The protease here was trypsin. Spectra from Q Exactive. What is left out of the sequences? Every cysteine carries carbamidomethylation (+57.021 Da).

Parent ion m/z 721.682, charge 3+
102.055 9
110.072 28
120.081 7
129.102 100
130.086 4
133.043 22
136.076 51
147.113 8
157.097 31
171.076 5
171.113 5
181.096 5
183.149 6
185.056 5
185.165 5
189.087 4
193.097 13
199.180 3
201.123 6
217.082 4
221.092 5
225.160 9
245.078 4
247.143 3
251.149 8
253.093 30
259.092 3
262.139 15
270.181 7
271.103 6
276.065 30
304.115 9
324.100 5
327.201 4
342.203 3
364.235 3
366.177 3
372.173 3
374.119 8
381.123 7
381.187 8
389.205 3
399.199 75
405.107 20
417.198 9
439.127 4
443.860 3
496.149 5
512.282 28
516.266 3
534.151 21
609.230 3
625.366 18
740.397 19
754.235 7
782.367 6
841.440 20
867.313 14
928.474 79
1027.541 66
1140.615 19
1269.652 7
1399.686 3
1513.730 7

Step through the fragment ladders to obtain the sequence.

Neutral precursor mass: 2162.024 Da, from m/z 721.682 at charge 3+.

The y series goes from the C-terminus, and its starting value is water plus a proton (19.018):
y1 147.113: +128.095 = K
y2 262.139: +115.026 = D
y3 399.199: +137.060 = H
y4 512.282: +113.083 = L/I
y5 625.366: +113.084 = L/I
y6 740.397: +115.031 = D
y7 841.440: +101.043 = T
y8 928.474: +87.034 = S
y9 1027.541: +99.067 = V
y10 1140.615: +113.074 = L/I
y11 1269.652: +129.037 = E
y13 1513.730: +244.078 = a mass that would fit D + E, or M(+15.99) + P
Subtracting the last y ion from MH+: 649.30 = a gap (residues unknown)

b ladder (N-terminus first), start = proton (1.007):
b ion 157.097: +156.090 = a mass that would fit R, or G + V
b ion 270.181: +113.084 = L/I
b ion 327.201: +57.020 = G

Joining the ladders at b 327.201 and y 1513.730: 323.11 = a mass that would fit C(+57.02) + Y

That gives [gap 156.090]LG[gap 323.11][gap 244.078]ELVSTDLLHDK; these steps do not settle the rest. Read L as L or I.

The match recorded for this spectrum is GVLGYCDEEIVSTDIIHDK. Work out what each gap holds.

- GV: calculated 156.090, observed 156.090
- YC(cam): calculated 323.094, observed 323.11
- DE: calculated 244.070, observed 244.078
Its calculated mass is 2162.020 Da, and the precursor gives 2162.024.

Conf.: confident
Matched peaks:
102.055  Imm-E
110.072  Imm-H
129.102  a2
130.086  y1-NH3
133.043  Imm-C(cam)
136.076  Imm-Y
147.113  y1
157.097  b2
171.076  internal ST-H2O
171.113  internal LG
189.087  internal ST
193.097  internal GY-CO
217.082  internal TD
221.092  internal GY
245.078  internal DE
251.149  internal IH
253.093  internal HD
259.092  internal EE
262.139  y2
270.181  b3
276.065  internal CD
304.115  internal STD
324.100  internal YC
327.201  b4
342.203  internal EIV
364.235  internal IIH
366.177  internal IHD
372.173  internal EEI
374.119  internal DEE
381.123  internal GYC
381.187  y3-H2O
399.199  y3
405.107  internal CDE
417.198  internal STDI
439.127  internal YCD
496.149  internal GYCD
512.282  y4
534.151  internal CDEE
625.366  y5
740.397  y6
841.440  y7
928.474  y8
1027.541  y9
1140.615  y10
1269.652  y11
1513.730  y13